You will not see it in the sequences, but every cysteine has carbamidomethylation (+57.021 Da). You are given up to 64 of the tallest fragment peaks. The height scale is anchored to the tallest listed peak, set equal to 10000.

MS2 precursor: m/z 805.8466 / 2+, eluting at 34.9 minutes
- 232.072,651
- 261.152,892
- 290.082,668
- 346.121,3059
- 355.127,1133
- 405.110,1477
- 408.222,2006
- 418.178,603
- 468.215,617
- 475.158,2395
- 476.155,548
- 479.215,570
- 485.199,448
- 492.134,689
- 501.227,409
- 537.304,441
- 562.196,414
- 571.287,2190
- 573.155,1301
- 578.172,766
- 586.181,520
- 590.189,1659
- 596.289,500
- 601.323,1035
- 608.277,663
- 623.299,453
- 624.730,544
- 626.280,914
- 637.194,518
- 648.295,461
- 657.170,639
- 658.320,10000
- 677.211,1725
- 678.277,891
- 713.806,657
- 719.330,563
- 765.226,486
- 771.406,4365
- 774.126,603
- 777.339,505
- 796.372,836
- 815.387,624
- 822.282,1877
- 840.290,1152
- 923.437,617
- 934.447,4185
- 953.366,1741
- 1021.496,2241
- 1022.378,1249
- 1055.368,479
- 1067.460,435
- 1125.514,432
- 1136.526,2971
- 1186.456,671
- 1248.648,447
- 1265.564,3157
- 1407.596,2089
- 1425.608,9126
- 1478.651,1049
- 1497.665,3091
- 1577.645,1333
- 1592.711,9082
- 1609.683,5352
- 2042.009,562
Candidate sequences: {"NACEDSYISYFNK": "99%"}
Modifications: only the fixed ones; Mass error: +4.2 ppm; Explained intensity: 58%; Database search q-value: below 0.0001; Protein: Lipoprotein (SAMN05444388_106112, A0A1M5PZC4); Protein positions: 349-361; Protein's organism: Flavobacterium johnsoniae; Neutral mass: 1609.679 Da; Order not shown by the fragments: N1-A2, N12-K13
Assigned peaks: 261.152: y2+, 408.222: y3+, 571.287: y4+, 658.320: y5+, 771.406: y6+, 1021.496: y8+, 1136.526: y9+, 1265.564: y10+, 1425.608: y11+, 346.121: b3+, 475.158: b4+, 590.189: b5+, 677.211: b6+, 840.290: b7+, 953.366: b8+, 1407.596: y11-H2O+, 1478.651: y12-H2O+, 573.155: b5-NH3+, 822.282: b7-H2O+, 1022.378: b9-H2O+, 1186.456: b10-NH3+, 562.196: a5+, 290.082: internal CE, 405.110: internal CED, 479.215: internal DSYI

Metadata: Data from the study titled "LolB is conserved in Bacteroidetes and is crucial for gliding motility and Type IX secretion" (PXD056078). The biological source of the sample is Flavobacterium johnsoniae. Outer membrane fractions of Flavobacterium johnsoniae wild type and lolA1 or lolB1 deletion strains grown in rich CYE medium were compared by label-free proteomics. The aim was to see which outer membrane proteins and lipoproteins, especially gliding and Type IX secretion components, depend on LolA1 and LolB1. Digestion of the proteins employed trypsin. Acquisition was done on timsTOF Pro.